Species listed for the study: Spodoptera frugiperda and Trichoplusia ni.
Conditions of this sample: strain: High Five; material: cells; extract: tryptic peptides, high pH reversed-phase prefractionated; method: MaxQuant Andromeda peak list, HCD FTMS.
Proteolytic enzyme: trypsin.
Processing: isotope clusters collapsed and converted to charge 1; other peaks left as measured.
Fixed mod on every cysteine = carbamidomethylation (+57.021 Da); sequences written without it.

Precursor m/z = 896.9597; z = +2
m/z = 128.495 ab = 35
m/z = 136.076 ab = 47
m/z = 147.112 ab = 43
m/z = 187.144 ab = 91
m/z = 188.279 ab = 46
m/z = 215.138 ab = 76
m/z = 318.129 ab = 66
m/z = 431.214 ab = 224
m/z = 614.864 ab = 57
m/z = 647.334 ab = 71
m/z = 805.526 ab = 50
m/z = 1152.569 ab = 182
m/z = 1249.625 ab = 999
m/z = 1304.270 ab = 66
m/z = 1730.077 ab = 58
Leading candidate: ITTDLPPFFNPATSSGK
Certainty: 0.90
Runners-up: -
Monoisotopic mass: 1791.9043 Da
Bonds covered: 6 of 16
Order not fixed by the main ion series: I1-T2, T3-D4, P7-N10, P11-G16
Annotation:
  1249.625 y12
  431.214 b4
  1152.569 y11
  187.144 a2
  215.138 b2
  647.334 y7
  318.129 internal TTD
  147.112 y1